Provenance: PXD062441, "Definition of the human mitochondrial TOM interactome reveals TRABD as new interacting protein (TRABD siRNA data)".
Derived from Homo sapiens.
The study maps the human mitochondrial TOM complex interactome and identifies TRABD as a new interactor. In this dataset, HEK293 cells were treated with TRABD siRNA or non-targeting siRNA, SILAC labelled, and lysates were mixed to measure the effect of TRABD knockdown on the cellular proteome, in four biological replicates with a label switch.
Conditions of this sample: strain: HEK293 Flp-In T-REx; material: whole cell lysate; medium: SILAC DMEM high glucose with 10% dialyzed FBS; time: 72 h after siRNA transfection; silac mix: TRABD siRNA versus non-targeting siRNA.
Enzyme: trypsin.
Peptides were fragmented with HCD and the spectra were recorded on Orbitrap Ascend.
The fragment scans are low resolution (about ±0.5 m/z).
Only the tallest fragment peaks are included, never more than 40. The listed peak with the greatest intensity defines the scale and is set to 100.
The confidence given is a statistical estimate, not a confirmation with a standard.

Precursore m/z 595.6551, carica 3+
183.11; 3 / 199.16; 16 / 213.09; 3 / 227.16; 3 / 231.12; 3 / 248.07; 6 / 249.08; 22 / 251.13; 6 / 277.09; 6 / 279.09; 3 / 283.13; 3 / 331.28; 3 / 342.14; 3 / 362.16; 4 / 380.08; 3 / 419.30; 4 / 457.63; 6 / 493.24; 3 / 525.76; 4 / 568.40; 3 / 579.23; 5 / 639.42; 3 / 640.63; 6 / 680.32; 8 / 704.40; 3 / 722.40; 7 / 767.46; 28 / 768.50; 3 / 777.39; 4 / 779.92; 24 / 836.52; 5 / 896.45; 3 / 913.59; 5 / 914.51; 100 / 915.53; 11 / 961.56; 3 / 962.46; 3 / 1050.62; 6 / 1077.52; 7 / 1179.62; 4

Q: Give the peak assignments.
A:
704.40 y5
914.51 y7
1050.62 y8
525.76 y8^2
1179.62 y9
722.40 y11^2
779.92 y12^2
836.52 y13^2
227.16 b2
342.14 b3
896.45 y7-H2O
199.16 a2
915.53 y7 iso1

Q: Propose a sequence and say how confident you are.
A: LLDYTEK(+8.01)PLYENLR(+10.01) (confidence 99%)

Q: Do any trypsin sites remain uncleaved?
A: The peptide contains none.

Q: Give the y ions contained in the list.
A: y5, y7, y8, y9, y11, y12 and y13.